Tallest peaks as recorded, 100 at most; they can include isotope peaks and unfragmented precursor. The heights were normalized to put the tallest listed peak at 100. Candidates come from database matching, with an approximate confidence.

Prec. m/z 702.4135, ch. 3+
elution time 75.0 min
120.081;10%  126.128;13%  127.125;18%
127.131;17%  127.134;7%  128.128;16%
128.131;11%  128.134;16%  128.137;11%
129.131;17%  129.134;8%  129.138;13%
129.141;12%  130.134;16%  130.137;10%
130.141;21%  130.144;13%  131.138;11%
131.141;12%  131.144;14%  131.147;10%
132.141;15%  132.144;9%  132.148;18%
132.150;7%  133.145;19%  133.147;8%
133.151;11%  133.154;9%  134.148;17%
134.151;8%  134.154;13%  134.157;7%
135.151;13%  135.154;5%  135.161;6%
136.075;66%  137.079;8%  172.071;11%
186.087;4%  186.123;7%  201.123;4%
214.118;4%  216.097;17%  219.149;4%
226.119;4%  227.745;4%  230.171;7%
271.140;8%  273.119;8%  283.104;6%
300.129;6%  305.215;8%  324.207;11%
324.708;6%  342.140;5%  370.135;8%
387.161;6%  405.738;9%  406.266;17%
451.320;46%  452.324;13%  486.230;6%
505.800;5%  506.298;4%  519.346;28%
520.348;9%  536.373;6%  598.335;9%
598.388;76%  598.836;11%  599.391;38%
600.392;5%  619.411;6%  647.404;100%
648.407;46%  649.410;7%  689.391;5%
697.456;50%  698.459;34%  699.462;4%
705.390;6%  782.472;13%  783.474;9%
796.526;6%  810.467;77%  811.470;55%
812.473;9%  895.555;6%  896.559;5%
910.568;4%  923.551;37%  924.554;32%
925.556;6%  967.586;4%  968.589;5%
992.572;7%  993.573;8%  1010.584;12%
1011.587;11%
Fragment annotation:
mz,ion
120.08,immonium F
126.13,reporter
127.13,reporter
127.13,reporter
127.13,reporter
128.13,reporter
128.13,reporter
128.13,reporter
128.14,reporter
129.13,reporter
129.13,reporter
129.14,reporter
129.14,reporter
130.13,reporter
130.14,reporter
130.14,reporter
130.14,reporter
131.14,reporter
131.14,reporter
131.14,reporter
131.15,reporter
132.14,reporter
132.14,reporter
132.15,reporter
132.15,reporter
133.15,reporter
133.15,reporter
133.15,reporter
133.15,reporter
134.15,reporter
134.15,reporter
134.15,reporter
134.16,reporter
135.15,reporter
135.15,reporter
135.16,reporter
136.08,immonium Y
137.08,immonium Y isotope
172.07,internal-GN
186.09,internal-QG
186.12,internal-NV-CO
201.12,internal-LS
214.12,internal-NV
216.10,internal-SQ
271.14,internal-GNV
273.12,internal-SQG
300.13,internal-QGN
305.22,cleaved tag
387.16,internal-SQGN
406.27,b1
451.32,y1
452.32,y1 isotope
519.35,b2
520.35,b2 isotope
598.39,y2
599.39,y2 isotope
600.39,y2 2nd isotope
619.41,a3
647.40,b3
648.41,b3 isotope
649.41,b3 2nd isotope
697.46,y3
698.46,y3 isotope
699.46,y3 2nd isotope
782.47,a4
783.47,a4 isotope
796.53,y4
810.47,b4
811.47,b4 isotope
812.47,b4 2nd isotope
895.56,a5
896.56,a5 isotope
910.57,y5
923.55,b5
924.55,b5 isotope
925.56,b5 2nd isotope
967.59,y6
992.57,b6-H2O
993.57,b6-H2O isotope
1010.58,b6
1011.59,b6 isotope
Top hit: (+304.21)-TLQYLSQGNVVFK(+304.21), probability 99%
Modified residues: a TMTpro tag on the N-terminus and a TMTpro tag on K13 | Formula: C85[13C]14H159N19[15N]4O26 | Calculated monoisotopic mass: 2104.2178 Da | Intensity explained: 92% | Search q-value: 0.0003 | Measured neutral mass: 2104.219 Da

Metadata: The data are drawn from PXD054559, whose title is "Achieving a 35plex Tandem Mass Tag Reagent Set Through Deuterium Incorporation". The specimen is from Homo sapiens. Conditions of this sample: material: cells. Digestion enzyme: trypsin. Frag. method: HCD.